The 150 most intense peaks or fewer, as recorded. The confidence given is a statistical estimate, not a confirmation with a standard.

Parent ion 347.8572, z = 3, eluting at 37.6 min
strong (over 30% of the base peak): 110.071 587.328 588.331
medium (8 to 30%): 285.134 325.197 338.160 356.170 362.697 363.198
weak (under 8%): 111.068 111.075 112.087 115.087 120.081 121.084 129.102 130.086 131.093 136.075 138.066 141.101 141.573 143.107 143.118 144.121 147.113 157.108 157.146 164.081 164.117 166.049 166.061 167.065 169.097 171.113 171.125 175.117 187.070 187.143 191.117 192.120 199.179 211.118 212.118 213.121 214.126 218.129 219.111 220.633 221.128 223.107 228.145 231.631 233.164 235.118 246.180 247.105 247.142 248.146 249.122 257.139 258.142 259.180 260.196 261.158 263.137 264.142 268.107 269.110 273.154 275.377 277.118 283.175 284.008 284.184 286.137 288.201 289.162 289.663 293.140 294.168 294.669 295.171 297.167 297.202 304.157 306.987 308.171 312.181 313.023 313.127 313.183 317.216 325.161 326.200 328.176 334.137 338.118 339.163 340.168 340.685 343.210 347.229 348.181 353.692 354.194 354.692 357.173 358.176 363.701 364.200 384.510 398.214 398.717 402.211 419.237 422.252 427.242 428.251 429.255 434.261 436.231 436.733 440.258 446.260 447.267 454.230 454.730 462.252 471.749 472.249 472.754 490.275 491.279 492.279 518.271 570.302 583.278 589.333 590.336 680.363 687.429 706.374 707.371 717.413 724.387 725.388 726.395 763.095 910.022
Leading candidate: VAFHPARPF
Conf.: 0.99
Other candidates: none close
Elemental formula: C51H72N14O10
Monoisotopic mass: 1040.5556 Da
Matched intensity: 78%
Bond coverage: 7 of 8
Species: Homo sapiens
Precursor neutral mass: 1040.550 Da
Order not fixed by the main ion series: P8-F9
Fragment ions:
m/z 263.137: y2
m/z 419.237: y3
m/z 490.275: y4
m/z 587.328: y5
m/z 294.168: y5²⁺
m/z 724.387: y6
m/z 362.697: y6²⁺
m/z 436.231: y7²⁺
m/z 471.749: y8²⁺
m/z 171.113: b2
m/z 402.211: y3-NH3
m/z 570.302: y5-NH3
m/z 143.118: a2
m/z 141.101: internal PA-CO
m/z 169.097: internal PA
m/z 191.117: internal AF-CO
m/z 219.111: internal AF
m/z 228.145: internal AR
m/z 235.118: internal HP
m/z 257.139: internal FH-CO
m/z 285.134: internal FH
m/z 325.197: internal PAR
m/z 356.170: internal AFH
m/z 422.252: internal PARP
m/z 462.252: internal HPAR
m/z 110.071: imm(H)
m/z 112.087: imm(R-NH3)
m/z 120.081: imm(F)
m/z 111.075: imm(H) iso1
m/z 121.084: imm(F) iso1
m/z 144.121: a2 iso1
m/z 192.120: internal AF-CO iso1
m/z 258.142: internal FH-CO iso1
m/z 264.142: y2 iso1
m/z 286.137: internal FH iso1
m/z 294.669: y5²⁺ iso1
m/z 295.171: y5²⁺ iso2
m/z 326.200: internal PAR iso1
m/z 357.173: internal AFH iso1
m/z 358.176: internal AFH iso2
m/z 363.198: y6²⁺ iso1
m/z 363.701: y6²⁺ iso2
m/z 364.200: y6²⁺ iso3
m/z 436.733: y7²⁺ iso1
m/z 472.249: y8²⁺ iso1
m/z 472.754: y8²⁺ iso2
m/z 491.279: y4 iso1
m/z 492.279: y4 iso2
m/z 588.331: y5 iso1
m/z 589.333: y5 iso2
m/z 590.336: y5 iso3
m/z 725.388: y6 iso1
m/z 726.395: y6 iso2

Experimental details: The sample under study is from Homo sapiens. Peptides were fragmented with HCD.